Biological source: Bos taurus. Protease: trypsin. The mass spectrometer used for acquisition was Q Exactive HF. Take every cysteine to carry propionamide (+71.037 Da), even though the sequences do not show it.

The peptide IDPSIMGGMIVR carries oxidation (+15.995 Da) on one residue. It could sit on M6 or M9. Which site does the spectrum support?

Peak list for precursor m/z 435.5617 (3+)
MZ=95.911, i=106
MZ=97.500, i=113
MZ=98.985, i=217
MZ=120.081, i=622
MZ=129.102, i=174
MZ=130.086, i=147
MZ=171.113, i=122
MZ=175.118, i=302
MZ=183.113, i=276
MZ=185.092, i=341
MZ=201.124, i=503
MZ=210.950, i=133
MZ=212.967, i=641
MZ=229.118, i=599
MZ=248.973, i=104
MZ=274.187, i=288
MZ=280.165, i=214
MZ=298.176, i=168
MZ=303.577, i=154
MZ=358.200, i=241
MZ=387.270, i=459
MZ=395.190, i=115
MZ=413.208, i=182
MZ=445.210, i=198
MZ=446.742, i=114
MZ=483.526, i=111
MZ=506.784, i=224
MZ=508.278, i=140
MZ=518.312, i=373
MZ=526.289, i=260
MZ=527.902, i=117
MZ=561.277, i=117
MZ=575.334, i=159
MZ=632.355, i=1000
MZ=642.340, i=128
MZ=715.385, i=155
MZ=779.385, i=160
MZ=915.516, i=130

M6 accounts for y4 at 518.312, y5 at 575.334 and y6 at 632.355, which M9 cannot do. The modification lies on M6, hence IDPSIM[Oxidation]GGMIVR.

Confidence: high
Marked peaks:
175.118  y1
185.092  PS internal
201.124  a2
229.118  b2
274.187  y2
298.176  a3
387.270  y3
395.190  b4-H2O
413.208  b4
445.210  PSIM[Oxidation] internal
446.742  y8 2+
508.278  b5-H2O
518.312  y4
526.289  b5
575.334  y5
632.355  y6
779.385  y7